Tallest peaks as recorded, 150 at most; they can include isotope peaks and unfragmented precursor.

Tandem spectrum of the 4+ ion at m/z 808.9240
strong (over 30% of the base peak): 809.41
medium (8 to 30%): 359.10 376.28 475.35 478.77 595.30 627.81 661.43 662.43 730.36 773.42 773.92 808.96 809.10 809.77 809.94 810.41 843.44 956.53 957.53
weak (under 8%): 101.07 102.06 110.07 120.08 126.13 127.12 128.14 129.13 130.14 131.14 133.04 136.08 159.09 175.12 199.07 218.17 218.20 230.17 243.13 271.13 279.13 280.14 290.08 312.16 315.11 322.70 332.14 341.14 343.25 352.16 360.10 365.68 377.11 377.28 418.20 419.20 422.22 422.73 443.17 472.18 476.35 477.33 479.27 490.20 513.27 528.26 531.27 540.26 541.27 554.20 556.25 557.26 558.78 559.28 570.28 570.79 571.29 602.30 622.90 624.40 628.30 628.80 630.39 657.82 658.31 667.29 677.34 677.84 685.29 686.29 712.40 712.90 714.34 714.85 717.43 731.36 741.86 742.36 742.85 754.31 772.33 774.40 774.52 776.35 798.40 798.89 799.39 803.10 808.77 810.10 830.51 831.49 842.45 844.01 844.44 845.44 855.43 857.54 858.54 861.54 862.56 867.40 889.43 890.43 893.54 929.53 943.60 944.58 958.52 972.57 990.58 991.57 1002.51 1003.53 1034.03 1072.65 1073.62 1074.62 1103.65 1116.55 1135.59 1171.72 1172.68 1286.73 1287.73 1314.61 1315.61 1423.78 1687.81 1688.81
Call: [+229.1629]-DEGAQLLC[+57.0215]ESLLEPGC[+57.0215]QLESLWVK[+229.1629]
Confidence in the match: 99%
Modified residues: a TMT 6/10/11-plex tag on the N-terminus, carbamidomethylation on C8, carbamidomethylation on C16 and a TMT 6/10/11-plex tag on K24
Theoretical neutral mass: 3231.6561 Da
Precursor error: +3.3 ppm
Bonds covered: 14 of 23
Protein's organism: Rattus norvegicus
Order not shown by the fragments: D1-G3, E9-E13, P14-Q17
Fragment ions: immonium Q = 101.07; immonium E = 102.06; tag reporter = 126.13; tag reporter = 127.12; tag reporter = 128.14; tag reporter = 129.13; tag reporter = 130.14; tag reporter = 131.14; immonium C(cam) = 133.04; immonium W = 159.09; whole tag = 230.17; int. PGC[+57.0215] = 315.11; y3-NH3++ = 322.70; int. C[+57.0215]ES-H2O = 359.10; int. C[+57.0215]ES-H2O isotope = 360.10; y1 = 376.28; int. C[+57.0215]ES = 377.11; y1 isotope = 377.28; int. PGC[+57.0215]Q = 443.17; y2 = 475.35; y2 isotope = 476.35; int. LC[+57.0215]ES = 490.20; b3 = 531.27; int. PGC[+57.0215]QL = 556.25; int. PGC[+57.0215]QL isotope = 557.26; b4 = 602.30; y3 = 661.43; y3 isotope = 662.43; int. PGC[+57.0215]QLE = 685.29; int. PGC[+57.0215]QLE isotope = 686.29; b5 = 730.36; b5 isotope = 731.36; y11++ = 773.42; y11++ isotope = 773.92; y4 = 774.52; b6 = 843.44; b6 isotope = 844.44; b6 2nd isotope = 845.44; y5 = 861.54; b7 = 956.53; b7 isotope = 957.53; y6-H2O = 972.57; y6 = 990.58; y7 = 1103.65; b8 = 1116.55; b10-H2O = 1314.61; b10-H2O isotope = 1315.61; b13 = 1687.81; b13 isotope = 1688.81

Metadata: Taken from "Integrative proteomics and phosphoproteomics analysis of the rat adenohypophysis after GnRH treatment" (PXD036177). Taxonomy: Rattus norvegicus. Recorded for this sample: material: adenohypophysis; multiplexed conditions: negative control and GnRH (gonadorelin) treated. The proteins had been digested by trypsin. Measured on Q Exactive HF (HCD).